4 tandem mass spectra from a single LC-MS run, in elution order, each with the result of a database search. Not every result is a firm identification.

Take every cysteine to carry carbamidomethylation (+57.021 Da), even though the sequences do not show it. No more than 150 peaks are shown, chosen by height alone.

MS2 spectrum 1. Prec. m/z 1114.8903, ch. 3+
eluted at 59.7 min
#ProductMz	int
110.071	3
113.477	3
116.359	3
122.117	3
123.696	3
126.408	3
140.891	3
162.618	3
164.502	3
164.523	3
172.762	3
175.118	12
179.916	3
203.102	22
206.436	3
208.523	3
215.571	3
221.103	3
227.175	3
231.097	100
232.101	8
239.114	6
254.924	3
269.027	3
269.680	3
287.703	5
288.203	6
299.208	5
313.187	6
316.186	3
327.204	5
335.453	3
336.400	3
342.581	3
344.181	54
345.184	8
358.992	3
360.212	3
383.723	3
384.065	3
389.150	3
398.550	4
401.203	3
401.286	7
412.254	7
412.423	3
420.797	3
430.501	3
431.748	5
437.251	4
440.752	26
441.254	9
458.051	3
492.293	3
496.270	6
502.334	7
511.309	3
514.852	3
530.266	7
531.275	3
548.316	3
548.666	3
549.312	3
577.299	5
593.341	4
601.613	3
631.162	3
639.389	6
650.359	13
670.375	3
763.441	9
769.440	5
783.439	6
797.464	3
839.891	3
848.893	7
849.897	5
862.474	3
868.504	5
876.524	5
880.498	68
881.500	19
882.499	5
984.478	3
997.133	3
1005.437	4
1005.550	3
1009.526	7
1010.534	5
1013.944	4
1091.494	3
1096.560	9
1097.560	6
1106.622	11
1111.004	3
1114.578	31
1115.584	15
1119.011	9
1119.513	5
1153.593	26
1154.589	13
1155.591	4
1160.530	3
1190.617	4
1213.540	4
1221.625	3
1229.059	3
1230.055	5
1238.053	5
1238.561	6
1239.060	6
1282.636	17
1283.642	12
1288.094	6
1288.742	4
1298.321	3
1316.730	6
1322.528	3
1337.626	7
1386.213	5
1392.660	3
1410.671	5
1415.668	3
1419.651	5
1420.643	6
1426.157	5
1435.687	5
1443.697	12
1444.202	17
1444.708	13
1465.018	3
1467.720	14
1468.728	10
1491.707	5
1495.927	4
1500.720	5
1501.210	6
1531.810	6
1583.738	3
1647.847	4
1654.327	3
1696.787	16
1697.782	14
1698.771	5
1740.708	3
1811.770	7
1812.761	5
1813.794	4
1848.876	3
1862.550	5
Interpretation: TEIIGGVVVHTPISQN[+0.9840]GGDGQEGSEPGSHTILR (highly likely, 95%)
Chemical formula: C141H228N42O52
Bond coverage: 21 of 32
Protein: Pleckstrin homology domain-containing family A member 2 (PLEKHA2, Q9HB19)
Stretches of unproven order: T1-E2, G5-V7, H10-T11, P12-I13, S14-N16, G17-D19, G20-Q21, G27-S28
Ion assignments: 175.12 y(1) | 288.20 y(2) | 401.29 y(3) | 502.33 y(4) | 639.39 y(5) | 783.44 y(7) | 880.50 y(8) | 440.75 y(8)²⁺ | 1009.53 y(9) | 1096.56 y(10) | 1153.59 y(11) | 577.30 y(11)²⁺ | 1282.64 y(12) | 1467.72 y(14) | 1696.79 y(17) | 848.89 y(17)²⁺ | 1013.94 y(20)²⁺ | 1119.01 y(22)²⁺ | 1443.70 y(29)²⁺ | 231.10 b(2) | 344.18 b(3) | 670.38 b(7) | 769.44 b(8) | 868.50 b(9) | 1106.62 b(11) | 431.75 y(8)-H2O²⁺ | 839.89 y(17)-H2O²⁺ | 1005.44 y(20)-NH3²⁺ | 1160.53 y(23)-H2O²⁺ | 1229.06 y(24)-H2O²⁺ | 1491.71 y(30)-NH3²⁺ | 496.27 b(5)-H2O | 593.34 b(12)-H2O²⁺ | 203.10 a(2) | 316.19 a(3) | 221.10 int HT-H2O | 227.18 int II | 239.11 int HT | 313.19 int GGVV | 327.20 int IGGV | 437.25 int VVHT | 110.07 imm(H) | 232.10 b(2) iso1 | 345.18 b(3) iso1 | 441.25 y(8)²⁺ iso1 | 881.50 y(8) iso1 | 882.50 y(8) iso2 | 1010.53 y(9) iso1 | 1097.56 y(10) iso1 | 1119.51 y(22)²⁺ iso1 | 1154.59 y(11) iso1 | 1155.59 y(11) iso2 | 1283.64 y(12) iso1 | 1444.20 y(29)²⁺ iso1 | 1444.71 y(29)²⁺ iso2 | 1468.73 y(14) iso1 | 1697.78 y(17) iso1

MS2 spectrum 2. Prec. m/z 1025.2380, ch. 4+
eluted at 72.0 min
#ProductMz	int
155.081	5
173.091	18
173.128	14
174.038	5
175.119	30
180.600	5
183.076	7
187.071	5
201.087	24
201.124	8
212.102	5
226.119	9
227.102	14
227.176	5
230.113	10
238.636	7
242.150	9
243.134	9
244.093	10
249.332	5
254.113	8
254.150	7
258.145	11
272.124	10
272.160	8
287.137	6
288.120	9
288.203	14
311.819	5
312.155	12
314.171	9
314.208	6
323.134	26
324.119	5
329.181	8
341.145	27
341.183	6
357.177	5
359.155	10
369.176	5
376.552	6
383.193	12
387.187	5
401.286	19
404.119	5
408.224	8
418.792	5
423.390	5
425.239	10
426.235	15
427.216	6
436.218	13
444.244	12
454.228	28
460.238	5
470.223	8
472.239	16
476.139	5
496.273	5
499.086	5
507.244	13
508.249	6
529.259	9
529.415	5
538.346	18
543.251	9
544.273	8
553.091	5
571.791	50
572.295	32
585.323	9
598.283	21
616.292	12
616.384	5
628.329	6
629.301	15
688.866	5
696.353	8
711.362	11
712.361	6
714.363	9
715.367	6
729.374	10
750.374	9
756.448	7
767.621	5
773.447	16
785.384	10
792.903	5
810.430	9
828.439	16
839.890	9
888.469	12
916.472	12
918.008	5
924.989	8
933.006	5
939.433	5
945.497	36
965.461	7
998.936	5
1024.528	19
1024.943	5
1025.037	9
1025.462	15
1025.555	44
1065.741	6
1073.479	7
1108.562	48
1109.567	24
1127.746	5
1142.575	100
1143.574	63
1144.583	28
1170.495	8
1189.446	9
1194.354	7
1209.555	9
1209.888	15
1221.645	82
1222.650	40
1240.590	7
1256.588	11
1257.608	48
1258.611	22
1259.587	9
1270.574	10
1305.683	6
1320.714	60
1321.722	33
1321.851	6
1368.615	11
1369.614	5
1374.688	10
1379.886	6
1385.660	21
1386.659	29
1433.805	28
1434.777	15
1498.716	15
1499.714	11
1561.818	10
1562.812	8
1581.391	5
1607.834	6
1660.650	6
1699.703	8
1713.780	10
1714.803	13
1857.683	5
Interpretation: EAASLLEAGEERPGEQSQGTQSQGSALQDPECFAHLLR isolated at M+1 (highly likely, 90%)
Chemical formula: C170H270N52O64S
Bond coverage: 16 of 37
Protein: Menin (MEN1, O00255)
Stretches of unproven order: E1-A2, A8-S25, A26-L27, P30-E31, F33-A34
Ion assignments: 175.12 y(1) | 288.20 y(2) | 401.29 y(3) | 538.35 y(4) | 756.45 y(6) | 916.47 y(7) | 1142.58 y(9) | 571.79 y(9)²⁺ | 1257.61 y(10) | 629.30 y(10)²⁺ | 1385.66 y(11) | 785.38 y(13)²⁺ | 201.09 b(2) | 272.12 b(3) | 359.16 b(4) | 472.24 b(5) | 585.32 b(6) | 714.36 b(7) | 1270.57 b(36)³⁺ | 1240.59 y(10)-NH3 | 183.08 b(2)-H2O | 254.11 b(3)-H2O | 341.15 b(4)-H2O | 454.23 b(5)-H2O | 696.35 b(7)-H2O | 173.09 a(2) | 444.24 a(5) | 212.10 int AAS-H2O | 230.11 int AAS | 254.15 int ASL-H2O | 272.16 int ASL | 314.17 int LEA | 314.21 int SLL | 329.18 int GSAL | 357.18 int LQD | 572.30 y(9)²⁺ iso1 | 715.37 b(7) iso1 | 1143.57 y(9) iso1 | 1144.58 y(9) iso2 | 1258.61 y(10) iso1 | 1386.66 y(11) iso1

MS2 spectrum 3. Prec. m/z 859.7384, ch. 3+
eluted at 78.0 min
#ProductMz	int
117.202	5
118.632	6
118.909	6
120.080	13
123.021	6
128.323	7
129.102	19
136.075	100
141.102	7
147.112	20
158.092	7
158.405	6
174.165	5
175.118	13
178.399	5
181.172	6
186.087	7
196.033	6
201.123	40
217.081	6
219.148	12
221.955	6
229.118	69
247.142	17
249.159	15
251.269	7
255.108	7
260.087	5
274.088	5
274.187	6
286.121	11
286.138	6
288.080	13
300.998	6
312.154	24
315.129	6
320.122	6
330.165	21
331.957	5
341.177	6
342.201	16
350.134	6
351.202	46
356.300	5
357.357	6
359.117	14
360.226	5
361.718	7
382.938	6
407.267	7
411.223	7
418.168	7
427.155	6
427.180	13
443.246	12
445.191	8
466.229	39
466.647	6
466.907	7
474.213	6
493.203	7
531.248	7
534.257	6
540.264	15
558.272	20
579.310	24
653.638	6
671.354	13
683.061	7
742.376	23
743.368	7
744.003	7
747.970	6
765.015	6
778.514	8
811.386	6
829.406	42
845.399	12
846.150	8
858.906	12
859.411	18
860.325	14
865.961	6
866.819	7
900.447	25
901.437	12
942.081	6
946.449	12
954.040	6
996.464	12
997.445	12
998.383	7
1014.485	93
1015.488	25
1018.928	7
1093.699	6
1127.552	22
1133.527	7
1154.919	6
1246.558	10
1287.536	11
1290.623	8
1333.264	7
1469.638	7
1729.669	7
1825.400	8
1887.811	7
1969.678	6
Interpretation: VELSEIN[+0.9840]GDAGSNYINASYIDGFK (more likely than not, 80%); alternatively VELSEINGDAGSN[+0.9840]YINASYIDGFK (less likely, 15%)
Positional isomers that this scan does not fully resolve.
Protein: Receptor-type tyrosine-protein phosphatase C (PTPRC, P08575)
Ion assignments under the best match: 147.11 y(1) | 351.20 y(3) | 466.23 y(4) | 579.31 y(5) | 742.38 y(6) | 829.41 y(7) | 900.45 y(8) | 1014.49 y(9) | 1127.55 y(10) | 1290.62 y(11) | 229.12 b(2) | 342.20 b(3) | 558.27 b(5) | 671.35 b(6) | 129.10 y(1)-H2O | 811.39 y(7)-H2O | 996.46 y(9)-H2O | 997.45 y(9)-NH3 | 411.22 b(4)-H2O | 540.26 b(5)-H2O | 201.12 a(2) | 158.09 int NA-CO | 186.09 int NA | 217.08 int SE | 286.14 int IN[+0.9840]G | 288.08 int N[+0.9840]GD | 312.15 int ELS-H2O | 320.12 int DGF | 330.17 int ELS | 359.12 int N[+0.9840]GDA | 443.25 int LSEI | 445.19 int SEIN[+0.9840] | 120.08 imm(F) | 136.08 imm(Y) | 1015.49 y(9) iso1

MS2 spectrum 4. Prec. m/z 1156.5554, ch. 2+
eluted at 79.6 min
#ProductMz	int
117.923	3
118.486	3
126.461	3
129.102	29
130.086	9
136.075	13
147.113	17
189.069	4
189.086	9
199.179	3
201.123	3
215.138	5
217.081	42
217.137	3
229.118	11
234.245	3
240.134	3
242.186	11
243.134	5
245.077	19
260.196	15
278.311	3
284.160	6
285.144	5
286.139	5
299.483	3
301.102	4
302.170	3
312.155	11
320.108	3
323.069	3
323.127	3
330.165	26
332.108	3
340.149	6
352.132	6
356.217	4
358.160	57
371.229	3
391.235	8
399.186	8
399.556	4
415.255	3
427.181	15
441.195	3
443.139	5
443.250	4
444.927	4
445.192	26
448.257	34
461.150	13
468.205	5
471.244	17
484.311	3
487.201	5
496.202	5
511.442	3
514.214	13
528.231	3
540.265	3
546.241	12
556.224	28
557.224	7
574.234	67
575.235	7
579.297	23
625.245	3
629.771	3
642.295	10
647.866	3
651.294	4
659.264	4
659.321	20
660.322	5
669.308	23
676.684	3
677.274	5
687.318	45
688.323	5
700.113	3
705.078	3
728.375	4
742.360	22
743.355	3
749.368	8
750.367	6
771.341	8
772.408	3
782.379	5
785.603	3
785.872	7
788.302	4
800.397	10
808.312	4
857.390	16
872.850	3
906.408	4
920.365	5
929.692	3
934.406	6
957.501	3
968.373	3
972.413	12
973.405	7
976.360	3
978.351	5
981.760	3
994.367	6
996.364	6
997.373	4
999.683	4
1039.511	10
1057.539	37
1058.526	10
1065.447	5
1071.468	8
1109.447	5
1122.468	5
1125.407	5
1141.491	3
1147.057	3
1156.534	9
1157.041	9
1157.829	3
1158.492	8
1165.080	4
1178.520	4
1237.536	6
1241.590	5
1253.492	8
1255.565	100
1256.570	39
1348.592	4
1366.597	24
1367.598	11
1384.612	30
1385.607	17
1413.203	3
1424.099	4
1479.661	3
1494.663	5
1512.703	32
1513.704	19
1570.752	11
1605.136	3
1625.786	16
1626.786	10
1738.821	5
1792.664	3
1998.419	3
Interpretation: SEIDELIKEPSVDDYMGMIK (almost certain, 99%)
Chemical formula: C100H162N22O36S2
Bond coverage: 16 of 19
Protein: Interferon regulatory factor 8 (IRF8, Q02556)
Stretches of unproven order: S1-E2, P10-V12
Ion assignments: 147.11 y(1) | 260.20 y(2) | 391.24 y(3) | 448.26 y(4) | 579.30 y(5) | 742.36 y(6) | 857.39 y(7) | 972.41 y(8) | 1255.57 y(11) | 1384.61 y(12) | 1512.70 y(13) | 1625.79 y(14) | 217.08 b(2) | 330.17 b(3) | 445.19 b(4) | 574.23 b(5) | 687.32 b(6) | 800.40 b(7) | 1057.54 b(9) | 1570.75 b(14) | 785.87 b(14)²⁺ | 129.10 y(1)-H2O | 130.09 y(1)-NH3 | 242.19 y(2)-H2O | 1141.49 y(10)-NH3 | 1366.60 y(12)-H2O | 312.16 b(3)-H2O | 427.18 b(4)-H2O | 556.22 b(5)-H2O | 669.31 b(6)-H2O | 189.09 a(2) | 302.17 a(3) | 546.24 a(5) | 659.32 a(6) | 772.41 a(7) | 189.07 int MG | 201.12 int ID-CO | 215.14 int EI-CO | 229.12 int ID | 243.13 int EI | 245.08 int DE | 284.16 int PSV | 320.11 int MGM | 340.15 int EID-H2O | 352.13 int YMG | 356.22 int ELI | 358.16 int EID | 371.23 int IKE | 399.19 int PSVD | 471.24 int IDEL | 484.31 int ELIK | 487.20 int EIDE | 514.21 int PSVDD | 677.27 int PSVDDY | 136.08 imm(Y) | 557.22 b(5)-H2O iso1 | 575.24 b(5) iso1 | 660.32 a(6) iso1 | 688.32 b(6) iso1 | 1256.57 y(11) iso1 | 1367.60 y(12)-H2O iso1 | 1385.61 y(12) iso1 | 1513.70 y(13) iso1 | 1626.79 y(14) iso1

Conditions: The sample comes from Homo sapiens. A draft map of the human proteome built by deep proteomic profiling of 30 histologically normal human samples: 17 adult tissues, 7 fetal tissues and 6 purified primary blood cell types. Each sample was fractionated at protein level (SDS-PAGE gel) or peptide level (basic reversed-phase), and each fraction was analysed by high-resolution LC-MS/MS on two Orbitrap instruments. The sample: clinical group: histologically normal; time: adult; material: B cells; extract: basic reversed-phase peptide fractionation; method: basic reversed-phase fractionation, LTQ Orbitrap Elite; fraction: 11. Digestion: trypsin. The peptide ions were fragmented by HCD.